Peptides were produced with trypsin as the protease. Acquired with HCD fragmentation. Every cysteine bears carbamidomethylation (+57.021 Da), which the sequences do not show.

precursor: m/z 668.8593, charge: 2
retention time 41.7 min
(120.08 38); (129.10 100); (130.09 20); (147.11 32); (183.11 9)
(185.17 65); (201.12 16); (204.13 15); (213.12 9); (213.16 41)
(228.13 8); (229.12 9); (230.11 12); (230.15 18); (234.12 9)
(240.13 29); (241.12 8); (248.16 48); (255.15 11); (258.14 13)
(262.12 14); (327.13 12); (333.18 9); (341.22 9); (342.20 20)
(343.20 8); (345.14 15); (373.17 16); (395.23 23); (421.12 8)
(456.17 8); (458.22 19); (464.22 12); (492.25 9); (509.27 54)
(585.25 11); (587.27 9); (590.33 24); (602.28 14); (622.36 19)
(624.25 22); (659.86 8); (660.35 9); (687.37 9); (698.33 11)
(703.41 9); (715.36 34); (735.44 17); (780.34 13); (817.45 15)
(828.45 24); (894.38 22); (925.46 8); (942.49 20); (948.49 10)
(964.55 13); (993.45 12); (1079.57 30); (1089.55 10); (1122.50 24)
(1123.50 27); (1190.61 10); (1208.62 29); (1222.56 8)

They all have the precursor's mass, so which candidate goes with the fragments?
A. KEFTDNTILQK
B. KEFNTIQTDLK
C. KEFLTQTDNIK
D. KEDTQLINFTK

D; KEDTQLINFTK. Matched b and y ions by option: 5 for A, 5 for B, 6 for C and 16 for D.

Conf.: 0.99
Ions assigned: y1 (147.11) | y2 (248.16) | y3 (395.23) | y4 (509.27) | y5 (622.36) | y6 (735.44) | y8 (964.55) | y9 (1079.57) | y10 (1208.62) | b2 (258.14) | b3 (373.17) | b5 (602.28) | b6 (715.36) | b7 (828.45) | b8 (942.49) | b10 (1190.61) | y1-H2O (129.10) | y1-NH3 (130.09) | y4-NH3 (492.25) | b2-H2O (240.13) | b2-NH3 (241.12) | b5-NH3 (585.25) | b6-NH3 (698.33) | b8-NH3 (925.46) | a2 (230.15) | a6 (687.37) | precursor-H2O(2+) (659.86) | precursor-NH3(2+) (660.35) | int IN (228.13) | int TQ (230.11) | int NF-CO (234.12) | int NF (262.12) | int DTQ-H2O (327.13) | int LIN (341.22) | int TQL (343.20) | int DTQ (345.14) | int DTQL (458.22) | imm. F (120.08)